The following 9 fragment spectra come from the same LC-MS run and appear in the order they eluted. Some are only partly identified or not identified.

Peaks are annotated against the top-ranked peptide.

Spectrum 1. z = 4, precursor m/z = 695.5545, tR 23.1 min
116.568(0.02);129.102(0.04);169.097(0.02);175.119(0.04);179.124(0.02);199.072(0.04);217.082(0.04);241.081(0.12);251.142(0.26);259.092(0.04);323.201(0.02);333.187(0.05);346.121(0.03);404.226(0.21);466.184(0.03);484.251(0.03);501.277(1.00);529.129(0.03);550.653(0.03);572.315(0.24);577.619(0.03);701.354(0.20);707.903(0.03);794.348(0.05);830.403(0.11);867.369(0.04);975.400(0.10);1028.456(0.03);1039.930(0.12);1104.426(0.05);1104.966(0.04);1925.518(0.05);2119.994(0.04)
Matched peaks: 175.119 (y1+ +R), 333.187 (y3+ +GT), 404.226 (y4+ +A), 501.277 (y5+ +P), 251.142 (y5++), 572.315 (y6+ +A), 701.354 (y7+ +E), 830.403 (y8+ +E), 867.369 (b16++), 975.400 (b18++ +SE), 1039.930 (b19++ +E), 484.251 (y5-NH3+), 1028.456 (y10-H2O+), 1104.426 (y21-H2O++), 169.097 (int(AP)), 199.072 (int(ES-H2O)), 217.082 (int(ES)), 241.081 (int(EE-H2O)), 259.092 (int(EE))
Potential peptides:
1) AKKPEEESESSEEGSESEEEAPAGTR (confidence 0.90)
Bond coverage: 8 of 25

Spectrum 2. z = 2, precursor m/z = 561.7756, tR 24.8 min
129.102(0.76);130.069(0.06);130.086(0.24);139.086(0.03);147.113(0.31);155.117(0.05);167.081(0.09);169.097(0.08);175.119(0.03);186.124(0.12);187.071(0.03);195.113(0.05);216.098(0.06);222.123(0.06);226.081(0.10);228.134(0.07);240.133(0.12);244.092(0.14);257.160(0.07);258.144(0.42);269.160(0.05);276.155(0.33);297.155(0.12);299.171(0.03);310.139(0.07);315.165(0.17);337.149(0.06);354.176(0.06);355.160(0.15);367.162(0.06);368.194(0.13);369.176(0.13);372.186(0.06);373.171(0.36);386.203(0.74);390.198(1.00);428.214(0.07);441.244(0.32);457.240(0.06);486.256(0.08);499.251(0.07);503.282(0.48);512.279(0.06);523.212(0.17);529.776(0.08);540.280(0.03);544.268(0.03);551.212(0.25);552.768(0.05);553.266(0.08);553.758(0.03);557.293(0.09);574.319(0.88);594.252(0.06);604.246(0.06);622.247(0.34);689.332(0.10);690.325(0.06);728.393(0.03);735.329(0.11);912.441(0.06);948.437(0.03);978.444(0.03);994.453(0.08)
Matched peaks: 147.113 (y1+ +K), 276.155 (y2+ +E), 390.198 (y3+ +N), 503.282 (y4+ +L), 574.319 (y5+ +A), 994.453 (y9+), 186.124 (b2+ +KG), 315.165 (b3+ +E), 129.102 (y1-H2O+), 130.086 (y1-NH3+), 258.144 (y2-H2O+), 372.186 (y3-H2O+), 373.171 (y3-NH3+), 486.256 (y4-NH3+), 557.293 (y5-NH3+), 169.097 (b2-NH3+), 297.155 (b3-H2O+), 912.441 (b9-CH4SO+), 529.776 (precursor-CH4SO++), 552.768 (precursor-H2O++), 553.266 (precursor-NH3++), 187.071 (int(GE)), 216.098 (int(NE-CO)), 226.081 (int(NE-H2O)), 228.134 (int(LN)), 244.092 (int(NE)), 299.171 (int(ALN)), 428.214 (int(ALNE))
Potential peptides:
1) KGESM(ox)ALNEK (confidence 0.99)
Bond coverage: 8 of 9

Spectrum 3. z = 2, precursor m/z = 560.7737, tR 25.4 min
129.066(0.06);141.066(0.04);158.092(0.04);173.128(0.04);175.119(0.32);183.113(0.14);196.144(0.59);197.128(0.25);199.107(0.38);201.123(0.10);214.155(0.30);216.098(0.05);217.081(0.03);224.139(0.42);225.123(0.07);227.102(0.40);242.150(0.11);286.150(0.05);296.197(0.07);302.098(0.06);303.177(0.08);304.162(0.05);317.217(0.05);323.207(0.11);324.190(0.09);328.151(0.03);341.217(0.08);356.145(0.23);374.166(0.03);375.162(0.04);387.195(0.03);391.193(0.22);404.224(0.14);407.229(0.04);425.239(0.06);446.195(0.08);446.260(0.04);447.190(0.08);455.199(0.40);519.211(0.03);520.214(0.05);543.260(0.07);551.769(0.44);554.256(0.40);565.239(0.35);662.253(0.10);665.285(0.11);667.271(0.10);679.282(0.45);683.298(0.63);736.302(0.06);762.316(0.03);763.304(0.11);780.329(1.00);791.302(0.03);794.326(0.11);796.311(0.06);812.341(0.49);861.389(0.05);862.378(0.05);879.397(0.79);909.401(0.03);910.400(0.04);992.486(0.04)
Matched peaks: 175.119 (y1+ +R), 303.177 (y2+ +Q), 404.224 (y3+ +T), 679.282 (y5+ +N(deam)C(cam)), 780.329 (y6+ +T), 879.397 (y7+ +V), 992.486 (y8+ +L), 242.150 (b2+ +QL), 341.217 (b3+ +V), 158.092 (y1-NH3+), 286.150 (y2-NH3+), 387.195 (y3-NH3+), 662.253 (y5-NH3+), 762.316 (y6-H2O+), 763.304 (y6-NH3+), 861.389 (y7-H2O+), 862.378 (y7-NH3+), 224.139 (b2-H2O+), 225.123 (b2-NH3+), 323.207 (b3-H2O+), 324.190 (b3-NH3+), 425.239 (b4-NH3+), 214.155 (a2+), 551.769 (precursor-H2O++), 173.128 (int(VT-CO)), 183.113 (int(VT-H2O)), 201.123 (int(VT)), 217.081 (int(TN(deam)))
Potential peptides:
1) QLVTN(deam)C(cam)TQR (confidence 0.55)
2) QLVTNC(cam)TQ(deam)R (confidence 0.40)

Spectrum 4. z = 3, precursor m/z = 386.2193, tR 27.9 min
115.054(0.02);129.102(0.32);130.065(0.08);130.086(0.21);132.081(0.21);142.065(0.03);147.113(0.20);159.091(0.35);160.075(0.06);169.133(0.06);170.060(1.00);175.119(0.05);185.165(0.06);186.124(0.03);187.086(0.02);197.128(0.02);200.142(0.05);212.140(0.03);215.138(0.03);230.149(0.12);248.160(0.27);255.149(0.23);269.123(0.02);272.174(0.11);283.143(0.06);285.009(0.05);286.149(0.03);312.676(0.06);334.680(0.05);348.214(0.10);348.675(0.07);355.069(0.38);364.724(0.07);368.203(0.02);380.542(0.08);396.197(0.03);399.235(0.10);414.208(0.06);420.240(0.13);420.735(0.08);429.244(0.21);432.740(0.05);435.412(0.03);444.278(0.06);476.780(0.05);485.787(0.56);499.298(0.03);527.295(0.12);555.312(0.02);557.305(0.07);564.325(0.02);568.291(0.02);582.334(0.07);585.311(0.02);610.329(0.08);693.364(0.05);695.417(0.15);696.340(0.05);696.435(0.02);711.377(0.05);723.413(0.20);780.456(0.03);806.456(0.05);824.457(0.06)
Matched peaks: 147.113 (y1+ +K), 248.160 (y2+ +T), 444.278 (y4+ +PV), 364.724 (y6++ +RQ), 429.244 (y7++ +E), 485.787 (y8++ +L), 585.311 (b4+), 129.102 (y1-H2O+), 130.086 (y1-NH3+), 230.149 (y2-H2O+), 555.312 (y5-NH3+), 420.240 (y7-H2O++), 420.735 (y7-NH3++), 476.780 (y8-H2O++), 568.291 (b4-NH3+), 696.340 (b5-NH3+), 348.675 (b5-NH3++), 272.174 (a2+), 380.542 (precursor-NH3+++), 396.197 (int(ERQ-H2O)), 399.235 (int(LER)), 414.208 (int(ERQ)), 527.295 (int(LERQ)), 159.091 (immonium W)
Potential peptides:
1) WLERQPVTK (confidence 0.99)
Bond coverage: 7 of 8

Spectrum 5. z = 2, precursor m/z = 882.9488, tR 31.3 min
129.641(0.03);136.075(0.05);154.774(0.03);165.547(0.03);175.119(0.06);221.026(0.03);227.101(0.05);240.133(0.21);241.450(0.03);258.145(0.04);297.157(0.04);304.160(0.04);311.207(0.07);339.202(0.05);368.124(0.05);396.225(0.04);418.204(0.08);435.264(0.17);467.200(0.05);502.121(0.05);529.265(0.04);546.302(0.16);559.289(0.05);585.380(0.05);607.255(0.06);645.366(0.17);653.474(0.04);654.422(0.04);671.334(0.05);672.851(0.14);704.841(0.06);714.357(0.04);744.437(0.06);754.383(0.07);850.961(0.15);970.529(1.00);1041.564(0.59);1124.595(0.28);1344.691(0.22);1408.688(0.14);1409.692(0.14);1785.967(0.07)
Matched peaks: 175.119 (y1+ +R), 304.160 (y2+ +E), 418.204 (y3+ +N), 546.302 (y4+ +K), 645.366 (y5+ +V), 744.437 (y6+ +V), 970.529 (y8+ +PE), 1041.564 (y9+ +A), 1408.688 (y12+ +GYM(ox)), 704.841 (y12++), 754.383 (y13++ +V), 258.145 (b3+ +VGT), 529.265 (y4-NH3+), 1344.691 (y12-CH4SO+), 672.851 (y12-CH4SO++), 240.133 (b3-H2O+), 339.202 (b4-H2O+), 396.225 (b5-H2O+), 559.289 (b6-H2O+), 227.101 (int(PE)), 368.124 (int(GYM(ox))), 136.075 (immonium Y), 1409.692 (y12+ 13C)
Potential peptides:
1) VGTVGYM(ox)APEVVKNER (confidence 0.99)
Bond coverage: 10 of 15

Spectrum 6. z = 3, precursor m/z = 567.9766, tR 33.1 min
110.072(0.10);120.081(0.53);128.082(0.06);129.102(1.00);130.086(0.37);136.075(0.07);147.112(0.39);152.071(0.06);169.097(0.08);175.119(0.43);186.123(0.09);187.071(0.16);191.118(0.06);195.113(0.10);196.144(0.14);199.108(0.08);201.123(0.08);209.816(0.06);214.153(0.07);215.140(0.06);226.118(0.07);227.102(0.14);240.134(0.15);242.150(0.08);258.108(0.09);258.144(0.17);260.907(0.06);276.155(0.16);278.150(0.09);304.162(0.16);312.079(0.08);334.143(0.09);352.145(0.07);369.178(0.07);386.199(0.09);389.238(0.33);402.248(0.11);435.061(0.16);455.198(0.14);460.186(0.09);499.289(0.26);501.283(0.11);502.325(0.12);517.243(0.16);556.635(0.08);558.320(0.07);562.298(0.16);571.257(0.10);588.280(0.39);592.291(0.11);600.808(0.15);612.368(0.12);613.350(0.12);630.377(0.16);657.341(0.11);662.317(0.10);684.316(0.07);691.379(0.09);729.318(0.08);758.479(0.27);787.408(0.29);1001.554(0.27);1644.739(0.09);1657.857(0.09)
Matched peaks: 147.112 (y1+ +K), 276.155 (y2+ +E), 389.238 (y3+ +L), 502.325 (y4+ +I), 630.377 (y5+ +Q), 758.479 (y6+ +K), 1001.554 (y8+ +NE), 501.283 (y8++), 787.408 (y14++), 186.123 (b2+ +KG), 386.199 (b4+ +EA), 517.243 (b5+ +M), 588.280 (b6+ +A), 600.808 (b11++), 657.341 (b12++ +I), 129.102 (y1-H2O+), 130.086 (y1-NH3+), 258.144 (y2-H2O+), 612.368 (y5-H2O+), 613.350 (y5-NH3+), 169.097 (b2-NH3+), 369.178 (b4-NH3+), 571.257 (b6-NH3+), 592.291 (b11-NH3++), 562.298 (precursor-NH3+++), 187.071 (int(GE)), 214.153 (int(QI-CO)), 242.150 (int(QI)), 258.108 (int(GEA)), 499.289 (int(EKQI))
Potential peptides:
1) KGEAMALNEKQILEK (confidence 0.99)
Bond coverage: 12 of 14

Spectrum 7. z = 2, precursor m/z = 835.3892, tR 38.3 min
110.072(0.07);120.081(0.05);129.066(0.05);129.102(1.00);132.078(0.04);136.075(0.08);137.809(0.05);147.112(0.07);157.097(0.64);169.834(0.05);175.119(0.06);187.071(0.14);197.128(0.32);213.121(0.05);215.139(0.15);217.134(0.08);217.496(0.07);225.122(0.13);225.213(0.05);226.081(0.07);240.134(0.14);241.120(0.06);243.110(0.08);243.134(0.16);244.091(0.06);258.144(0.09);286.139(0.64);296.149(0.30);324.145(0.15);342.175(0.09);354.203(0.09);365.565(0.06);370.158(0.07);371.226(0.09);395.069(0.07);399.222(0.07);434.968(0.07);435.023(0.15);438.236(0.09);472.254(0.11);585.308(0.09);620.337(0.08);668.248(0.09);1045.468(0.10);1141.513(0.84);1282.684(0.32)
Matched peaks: 147.112 (y1+ +K), 438.236 (y3+ +YQ), 585.308 (y4+ +F), 1141.513 (y9+), 157.097 (b2+ +GV), 286.139 (b3+ +E), 399.222 (b4+ +L), 129.102 (a2+), 258.144 (a3+), 371.226 (a4+), 215.139 (int(EL-CO)), 225.122 (int(EL-H2O)), 243.134 (int(EL)), 244.091 (int(DQ)), 120.081 (immonium F), 136.075 (immonium Y)
Potential peptides:
1) GVELEPTDQDFYQK selected as M+1 (confidence 0.90)
Bond coverage: 7 of 13

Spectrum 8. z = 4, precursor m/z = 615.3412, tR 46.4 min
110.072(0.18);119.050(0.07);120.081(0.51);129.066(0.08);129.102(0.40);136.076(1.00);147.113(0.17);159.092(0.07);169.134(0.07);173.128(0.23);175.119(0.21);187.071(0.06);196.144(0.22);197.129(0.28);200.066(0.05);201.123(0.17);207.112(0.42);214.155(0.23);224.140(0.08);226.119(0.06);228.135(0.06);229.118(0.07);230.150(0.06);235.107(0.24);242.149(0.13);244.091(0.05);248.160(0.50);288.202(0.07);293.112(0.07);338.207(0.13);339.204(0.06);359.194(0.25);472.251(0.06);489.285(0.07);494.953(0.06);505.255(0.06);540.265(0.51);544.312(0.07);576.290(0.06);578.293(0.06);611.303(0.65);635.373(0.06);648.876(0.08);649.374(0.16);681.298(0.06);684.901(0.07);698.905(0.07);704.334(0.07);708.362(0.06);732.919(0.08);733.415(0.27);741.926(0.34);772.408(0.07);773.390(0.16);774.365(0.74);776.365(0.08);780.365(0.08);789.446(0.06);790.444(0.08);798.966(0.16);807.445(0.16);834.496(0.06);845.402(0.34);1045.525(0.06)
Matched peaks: 147.113 (y1+ +K), 248.160 (y2+ +T), 540.265 (y4+ +YE), 611.303 (y5+ +A), 774.365 (y6+ +Y), 845.402 (y7+ +A), 1045.525 (y9+ +SL), 242.149 (b2+ +QI), 129.102 (y1-H2O+), 230.150 (y2-H2O+), 359.194 (y3-H2O+), 224.140 (b2-H2O+), 338.207 (b3-NH3+), 648.876 (b11-H2O++), 698.905 (b12-NH3++), 741.926 (b13-H2O++), 214.155 (a2+), 173.128 (int(SL-CO)), 201.123 (int(SL)), 207.112 (int(AY-CO)), 235.107 (int(AY)), 293.112 (int(YE)), 120.081 (immonium F), 136.076 (immonium Y)
Potential peptides:
1) QILEKVNSRFVVSLAYAYETK (confidence 0.90)
Bond coverage: 8 of 20

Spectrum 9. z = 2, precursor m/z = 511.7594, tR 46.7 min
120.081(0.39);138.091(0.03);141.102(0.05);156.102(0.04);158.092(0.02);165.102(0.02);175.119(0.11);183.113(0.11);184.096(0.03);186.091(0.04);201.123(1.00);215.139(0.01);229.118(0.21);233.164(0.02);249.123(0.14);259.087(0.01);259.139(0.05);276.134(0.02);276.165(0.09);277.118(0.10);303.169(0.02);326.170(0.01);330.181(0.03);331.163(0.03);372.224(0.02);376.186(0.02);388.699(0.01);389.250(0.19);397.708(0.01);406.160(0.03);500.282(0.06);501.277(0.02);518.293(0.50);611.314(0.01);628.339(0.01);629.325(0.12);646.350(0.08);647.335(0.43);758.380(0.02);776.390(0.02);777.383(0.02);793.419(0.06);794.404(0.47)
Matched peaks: 175.119 (y1+ +R), 276.165 (y2+ +T), 389.250 (y3+ +L), 518.293 (y4+ +E), 647.335 (y5+ +Q(deam)), 794.404 (y6+ +F), 397.708 (y6++), 229.118 (b2+ +DL), 376.186 (b3+ +F), 158.092 (y1-NH3+), 259.139 (y2-NH3+), 372.224 (y3-NH3+), 500.282 (y4-H2O+), 629.325 (y5-H2O+), 776.390 (y6-H2O+), 777.383 (y6-NH3+), 388.699 (y6-H2O++), 201.123 (a2+), 215.139 (int(LT)), 249.123 (int(FQ(deam)-CO)), 277.118 (int(FQ(deam))), 406.160 (int(FQ(deam)E)), 120.081 (immonium F)
Potential peptides:
1) DLFQ(deam)ELTR (confidence 0.99)
Bond coverage: 6 of 7

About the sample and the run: The specimen is from Homo sapiens. enzyme=trypsin. The method of fragmentation was HCD.